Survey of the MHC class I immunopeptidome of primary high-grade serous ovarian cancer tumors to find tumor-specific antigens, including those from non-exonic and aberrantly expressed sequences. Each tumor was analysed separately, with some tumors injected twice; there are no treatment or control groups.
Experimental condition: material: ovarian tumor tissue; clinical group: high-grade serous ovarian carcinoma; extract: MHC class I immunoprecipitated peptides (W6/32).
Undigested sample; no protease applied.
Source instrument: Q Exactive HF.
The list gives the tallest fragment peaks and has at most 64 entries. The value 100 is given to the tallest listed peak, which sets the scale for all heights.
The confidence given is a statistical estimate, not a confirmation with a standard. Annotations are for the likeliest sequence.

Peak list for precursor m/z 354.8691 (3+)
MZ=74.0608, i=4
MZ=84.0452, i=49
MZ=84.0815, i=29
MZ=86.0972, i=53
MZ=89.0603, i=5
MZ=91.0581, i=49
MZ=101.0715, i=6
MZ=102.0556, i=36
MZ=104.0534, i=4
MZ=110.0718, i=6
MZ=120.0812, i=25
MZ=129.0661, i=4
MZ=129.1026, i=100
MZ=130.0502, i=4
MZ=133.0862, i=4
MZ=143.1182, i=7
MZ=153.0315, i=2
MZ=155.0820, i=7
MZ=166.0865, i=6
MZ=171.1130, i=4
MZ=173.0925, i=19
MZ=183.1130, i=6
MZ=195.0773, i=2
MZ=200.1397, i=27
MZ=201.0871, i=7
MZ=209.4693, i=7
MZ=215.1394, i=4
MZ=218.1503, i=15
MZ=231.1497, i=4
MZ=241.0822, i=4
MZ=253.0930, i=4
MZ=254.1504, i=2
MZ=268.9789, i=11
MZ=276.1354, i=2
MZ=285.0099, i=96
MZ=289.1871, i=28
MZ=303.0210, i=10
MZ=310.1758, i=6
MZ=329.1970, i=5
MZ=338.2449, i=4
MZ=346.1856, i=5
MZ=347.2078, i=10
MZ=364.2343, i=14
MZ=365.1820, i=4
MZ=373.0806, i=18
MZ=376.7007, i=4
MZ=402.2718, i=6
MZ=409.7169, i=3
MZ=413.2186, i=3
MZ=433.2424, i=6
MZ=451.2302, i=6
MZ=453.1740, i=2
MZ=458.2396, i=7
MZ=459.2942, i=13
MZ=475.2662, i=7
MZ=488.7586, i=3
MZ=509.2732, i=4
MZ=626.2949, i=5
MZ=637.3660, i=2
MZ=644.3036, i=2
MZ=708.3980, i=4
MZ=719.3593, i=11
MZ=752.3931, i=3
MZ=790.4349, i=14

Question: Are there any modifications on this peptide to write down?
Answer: None.

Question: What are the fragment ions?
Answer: 84.05 imm E-H2O, 84.08 imm K-NH3, 86.10 imm L/I, 101.07 imm Q, 102.06 imm E, 120.08 imm F, 183.11 b2-NH3, 200.14 b2, 218.15 y2, 289.19 y3, 329.20 b3-H2O, 347.21 b3, 402.27 y4, 458.24 b4-NH3, 459.29 y5, 475.27 b4, 644.30 b6-NH3

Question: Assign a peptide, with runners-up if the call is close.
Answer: KAFQEGIAKA, near certain, 99%

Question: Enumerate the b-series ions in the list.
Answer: b2, b3 and b4.

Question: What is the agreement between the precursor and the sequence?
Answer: Using the theoretical m/z of 354.8696, one obtains an error of -1.4 ppm.

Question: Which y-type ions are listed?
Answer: y2, y3, y4 and y5.

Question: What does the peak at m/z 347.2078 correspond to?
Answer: It is b3 at m/z 347.2078: the first 3 residues (KAF), charge 1+.